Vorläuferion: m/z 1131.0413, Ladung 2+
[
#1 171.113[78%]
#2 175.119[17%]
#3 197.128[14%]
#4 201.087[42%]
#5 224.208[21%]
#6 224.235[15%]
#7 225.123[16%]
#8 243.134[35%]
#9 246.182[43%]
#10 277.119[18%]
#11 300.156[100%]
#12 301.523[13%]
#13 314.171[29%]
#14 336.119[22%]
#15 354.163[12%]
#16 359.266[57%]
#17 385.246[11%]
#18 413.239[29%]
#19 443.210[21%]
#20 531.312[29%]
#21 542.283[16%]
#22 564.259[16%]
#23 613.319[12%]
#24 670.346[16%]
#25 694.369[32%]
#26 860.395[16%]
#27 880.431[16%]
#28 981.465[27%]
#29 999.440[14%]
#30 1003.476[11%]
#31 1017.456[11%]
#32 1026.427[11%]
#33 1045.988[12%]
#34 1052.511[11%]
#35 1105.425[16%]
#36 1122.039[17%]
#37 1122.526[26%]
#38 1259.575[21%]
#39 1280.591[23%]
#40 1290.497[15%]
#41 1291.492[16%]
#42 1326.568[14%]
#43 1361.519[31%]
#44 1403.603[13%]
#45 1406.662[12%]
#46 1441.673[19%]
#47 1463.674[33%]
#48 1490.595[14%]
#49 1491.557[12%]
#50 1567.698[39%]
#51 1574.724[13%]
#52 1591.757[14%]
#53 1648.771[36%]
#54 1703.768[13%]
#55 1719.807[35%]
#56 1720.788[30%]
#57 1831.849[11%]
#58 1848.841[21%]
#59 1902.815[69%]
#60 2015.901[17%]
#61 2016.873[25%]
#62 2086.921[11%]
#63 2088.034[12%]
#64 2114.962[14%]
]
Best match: no peptide assigned
Precursor neutral mass: 2260.068 Da

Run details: Taxonomy: Streptomyces peucetius subsp. caesius. The digesting enzyme was trypsin. Instrument: Q Exactive HF, HCD.